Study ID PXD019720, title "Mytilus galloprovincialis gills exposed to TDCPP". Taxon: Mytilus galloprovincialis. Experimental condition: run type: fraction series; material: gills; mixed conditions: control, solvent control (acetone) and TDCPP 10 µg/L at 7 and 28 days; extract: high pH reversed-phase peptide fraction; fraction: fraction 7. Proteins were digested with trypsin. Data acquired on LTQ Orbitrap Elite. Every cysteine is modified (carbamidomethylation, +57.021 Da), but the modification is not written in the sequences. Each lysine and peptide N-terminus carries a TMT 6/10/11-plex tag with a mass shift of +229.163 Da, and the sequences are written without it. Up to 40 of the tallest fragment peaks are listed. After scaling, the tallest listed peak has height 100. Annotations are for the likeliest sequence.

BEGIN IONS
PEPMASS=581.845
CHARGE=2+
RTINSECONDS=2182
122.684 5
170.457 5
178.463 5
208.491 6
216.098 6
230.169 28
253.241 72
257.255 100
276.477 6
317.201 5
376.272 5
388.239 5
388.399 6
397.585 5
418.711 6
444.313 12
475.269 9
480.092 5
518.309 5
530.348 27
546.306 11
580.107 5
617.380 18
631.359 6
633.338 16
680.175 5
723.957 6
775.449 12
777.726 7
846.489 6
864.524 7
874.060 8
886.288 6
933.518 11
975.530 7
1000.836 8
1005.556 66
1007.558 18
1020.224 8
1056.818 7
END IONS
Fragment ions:
y1+	376.272
y3+	530.348
y4+	617.380
y6+	775.449
y7+	846.489
b1+	317.201
b2+	388.239
b3+	475.269
b4+	546.306
b5+	633.338
a4+	518.309
intact tag	230.169
Peptide call: SASASPGK
Confidence in the match: near certain
Modifications: only the fixed ones
Monoisotopic mass: 1161.6759 Da
Intensity explained: 26%
Bonds covered: 6 of 7
Observed mass: 1161.675 Da
Stretches of unproven order: P6-G7